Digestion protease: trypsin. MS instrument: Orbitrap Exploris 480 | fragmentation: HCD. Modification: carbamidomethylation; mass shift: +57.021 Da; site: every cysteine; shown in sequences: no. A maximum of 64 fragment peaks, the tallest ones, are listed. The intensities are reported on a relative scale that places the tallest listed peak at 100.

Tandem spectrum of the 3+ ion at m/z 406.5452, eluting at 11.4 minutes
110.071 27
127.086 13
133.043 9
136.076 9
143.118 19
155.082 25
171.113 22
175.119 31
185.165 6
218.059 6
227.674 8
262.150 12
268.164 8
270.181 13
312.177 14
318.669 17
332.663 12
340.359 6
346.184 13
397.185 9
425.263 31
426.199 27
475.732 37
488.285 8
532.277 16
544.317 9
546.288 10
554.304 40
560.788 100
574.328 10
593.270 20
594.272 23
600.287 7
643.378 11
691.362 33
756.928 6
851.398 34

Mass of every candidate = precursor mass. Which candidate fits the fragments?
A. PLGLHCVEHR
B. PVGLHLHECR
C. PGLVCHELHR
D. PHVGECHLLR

Answer: C

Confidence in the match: confident
Interpreted peaks:
110.071: H immonium
127.086: a2
133.043: C(cam) immonium
143.118: internal GL-CO
155.082: b2
171.113: internal GL
175.119: y1
268.164: b3
270.181: internal GLV
312.177: y2
332.663: b6²⁺
346.184: y5²⁺
397.185: b7²⁺
425.263: y3
426.199: y6²⁺
475.732: y7²⁺
532.277: y8²⁺
554.304: y4
560.788: y9²⁺
691.362: y5
851.398: y6